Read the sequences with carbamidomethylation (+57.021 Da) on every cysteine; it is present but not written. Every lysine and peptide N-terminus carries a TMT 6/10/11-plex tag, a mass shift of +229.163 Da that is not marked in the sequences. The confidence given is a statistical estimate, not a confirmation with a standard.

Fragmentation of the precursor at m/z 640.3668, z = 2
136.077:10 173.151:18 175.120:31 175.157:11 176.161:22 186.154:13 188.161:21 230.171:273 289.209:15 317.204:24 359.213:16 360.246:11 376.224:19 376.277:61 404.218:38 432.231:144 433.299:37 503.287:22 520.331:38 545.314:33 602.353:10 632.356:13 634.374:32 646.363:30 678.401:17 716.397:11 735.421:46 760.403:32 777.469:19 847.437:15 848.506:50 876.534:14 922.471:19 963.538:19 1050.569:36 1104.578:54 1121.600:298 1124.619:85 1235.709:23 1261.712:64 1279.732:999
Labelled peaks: 376.277 y1, 433.299 y2, 520.331 y3, 634.374 y4, 735.421 y5, 848.506 y6, 963.538 y7, 317.204 b1, 432.231 b2, 545.314 b3, 646.363 b4, 760.403 b5, 847.437 b6, 359.213 y5-H2O^2, 289.209 a1, 1279.732 precursor, 230.171 whole tag
Assignment: SDLTNSGK, very high
Mods: only the fixed ones; Formula: C48[13C]8H96N12[15N]2O19; Matched intensity: 68%; Cleavages seen: 7 of 7; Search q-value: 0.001; Source protein: Uncharacterized protein (H16_A1359, Q0KBX4); Position in protein: 68-75

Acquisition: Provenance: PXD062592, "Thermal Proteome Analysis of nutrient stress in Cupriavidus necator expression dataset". The biological material was derived from Cupriavidus necator H16. Recorded for this sample: strain: H16; material: cells. For digestion, trypsin was used. Measured on Q Exactive. Fragments with a clear isotope pattern were recalculated as singly charged ions.